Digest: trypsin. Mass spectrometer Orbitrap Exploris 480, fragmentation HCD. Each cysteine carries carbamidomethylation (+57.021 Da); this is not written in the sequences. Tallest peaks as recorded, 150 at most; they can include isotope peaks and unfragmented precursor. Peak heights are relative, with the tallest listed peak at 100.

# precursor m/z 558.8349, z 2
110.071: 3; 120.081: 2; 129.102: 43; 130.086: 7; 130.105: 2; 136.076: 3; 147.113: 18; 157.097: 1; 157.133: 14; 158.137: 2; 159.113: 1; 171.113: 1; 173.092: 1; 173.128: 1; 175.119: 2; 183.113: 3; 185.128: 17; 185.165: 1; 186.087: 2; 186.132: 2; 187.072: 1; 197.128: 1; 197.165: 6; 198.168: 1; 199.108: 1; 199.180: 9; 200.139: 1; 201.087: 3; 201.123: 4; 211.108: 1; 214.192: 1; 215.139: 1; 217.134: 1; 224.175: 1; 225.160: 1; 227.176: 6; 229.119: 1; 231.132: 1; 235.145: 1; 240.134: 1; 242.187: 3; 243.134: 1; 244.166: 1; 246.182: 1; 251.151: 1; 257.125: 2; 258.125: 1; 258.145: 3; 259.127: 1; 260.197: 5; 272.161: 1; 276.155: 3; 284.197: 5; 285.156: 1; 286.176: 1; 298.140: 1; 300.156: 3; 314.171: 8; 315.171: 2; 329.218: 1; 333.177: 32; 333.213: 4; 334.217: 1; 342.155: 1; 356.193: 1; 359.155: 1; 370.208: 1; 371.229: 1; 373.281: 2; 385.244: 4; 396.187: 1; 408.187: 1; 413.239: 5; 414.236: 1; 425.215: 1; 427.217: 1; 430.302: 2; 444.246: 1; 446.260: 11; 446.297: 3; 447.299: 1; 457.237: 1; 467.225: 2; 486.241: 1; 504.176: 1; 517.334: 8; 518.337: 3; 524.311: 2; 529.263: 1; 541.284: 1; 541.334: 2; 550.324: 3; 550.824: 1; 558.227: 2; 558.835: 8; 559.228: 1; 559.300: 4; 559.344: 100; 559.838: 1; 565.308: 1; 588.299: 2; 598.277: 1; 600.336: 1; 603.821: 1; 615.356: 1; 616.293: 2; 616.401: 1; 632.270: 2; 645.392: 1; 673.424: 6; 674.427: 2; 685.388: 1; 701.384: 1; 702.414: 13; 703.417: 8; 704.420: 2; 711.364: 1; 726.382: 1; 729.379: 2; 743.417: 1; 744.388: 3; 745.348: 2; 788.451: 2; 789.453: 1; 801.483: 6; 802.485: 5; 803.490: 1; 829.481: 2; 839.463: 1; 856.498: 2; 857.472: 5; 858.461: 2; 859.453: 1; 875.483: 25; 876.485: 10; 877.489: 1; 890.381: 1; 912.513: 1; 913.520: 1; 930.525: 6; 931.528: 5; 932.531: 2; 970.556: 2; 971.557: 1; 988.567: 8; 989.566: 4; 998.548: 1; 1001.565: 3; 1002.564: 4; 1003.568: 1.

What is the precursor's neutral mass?
From (m/z − 1.00728) × 2 we get 1115.655 Da.

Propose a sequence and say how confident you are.
KISDGVSGLLK (secure, 99%)

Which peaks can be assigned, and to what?
y1-H2O (129.102), y1-NH3 (130.086), y1-H2O+i (130.105), y1 (147.113), a2 (214.192), b2-H2O (224.175), b2-NH3 (225.160), internal SGL-H2O (240.134), b2 (242.187), internal SGL (258.145), y2 (260.197), internal GLL (284.197), b3 (329.218), internal SDGV (359.155), internal SGLL (371.229), y3 (373.281), b4-NH3 (427.217), y4 (430.302), b4 (444.246), y5 (517.334), y5+i (518.337), precursor-NH3^2 (550.324), precursor-NH3^2+i (550.824), precursor^2 (558.835), b6 (600.336), y6 (616.401), y7 (673.424), y7+i (674.427), b8-H2O (726.382), b8 (744.388), y8 (788.451), y8+i (789.453), a9 (829.481), b9-H2O (839.463), b9 (857.472), y9-NH3 (858.461), y9 (875.483), y9+i (876.485), y9+2i (877.489), b10 (970.556), b10+i (971.557), y10 (988.567), y10+i (989.566)
Another precursor seems to contribute: LAEVGQALSVK, 2+, precursor 557.83. Ions: b2 (185.128), y2 (246.182), b3 (314.171), y3 (333.213), b4 (413.239), y4 (446.297), y6 (645.392), y7 (702.414), y8 (801.483), y9 (930.525), y10 (1001.565)